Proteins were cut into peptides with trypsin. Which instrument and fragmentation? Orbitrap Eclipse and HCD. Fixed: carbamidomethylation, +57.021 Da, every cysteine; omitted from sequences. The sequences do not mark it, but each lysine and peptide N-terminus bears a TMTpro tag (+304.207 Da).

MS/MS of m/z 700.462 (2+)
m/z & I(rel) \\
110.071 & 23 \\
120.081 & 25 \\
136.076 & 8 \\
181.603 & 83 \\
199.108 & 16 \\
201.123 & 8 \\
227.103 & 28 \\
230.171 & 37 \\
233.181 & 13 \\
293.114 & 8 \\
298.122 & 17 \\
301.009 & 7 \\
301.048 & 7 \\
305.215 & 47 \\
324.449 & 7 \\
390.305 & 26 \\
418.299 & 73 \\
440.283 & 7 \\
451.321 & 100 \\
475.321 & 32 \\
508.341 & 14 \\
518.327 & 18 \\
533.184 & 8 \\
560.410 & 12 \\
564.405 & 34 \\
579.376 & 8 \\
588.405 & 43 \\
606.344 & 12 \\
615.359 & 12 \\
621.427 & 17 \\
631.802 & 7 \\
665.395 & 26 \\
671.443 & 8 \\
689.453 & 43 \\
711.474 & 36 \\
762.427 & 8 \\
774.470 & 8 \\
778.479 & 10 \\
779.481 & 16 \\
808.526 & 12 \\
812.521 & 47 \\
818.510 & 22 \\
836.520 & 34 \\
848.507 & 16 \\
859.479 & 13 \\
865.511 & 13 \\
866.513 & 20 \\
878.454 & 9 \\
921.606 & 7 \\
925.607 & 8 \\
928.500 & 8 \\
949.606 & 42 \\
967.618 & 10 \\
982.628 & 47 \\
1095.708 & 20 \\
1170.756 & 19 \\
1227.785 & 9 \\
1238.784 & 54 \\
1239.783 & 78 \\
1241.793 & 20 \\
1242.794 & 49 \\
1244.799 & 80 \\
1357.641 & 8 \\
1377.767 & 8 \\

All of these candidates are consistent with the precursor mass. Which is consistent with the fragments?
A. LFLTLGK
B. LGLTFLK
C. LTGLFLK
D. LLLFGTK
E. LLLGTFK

B fits best. Matched b and y ions: 6 for A, 12 for B, 8 for C, 4 for D and 4 for E.

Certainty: 95%
Peak labels: 451.321 is y1+, 418.299 is b1+, 812.521 is y4+, 982.628 is y6+, 305.215 is intact tag, 588.405 is b3+, 689.453 is b4+, 949.606 is b6+, 711.474 is y3+, 836.520 is b5+, 564.405 is y2+, 475.321 is b2+, 390.305 is a1+, 120.081 is imm. F, 818.510 is b5-H2O+, 560.410 is a3+, 808.526 is a5+, 925.607 is y5+, 671.443 is b4-H2O+, 921.606 is a6+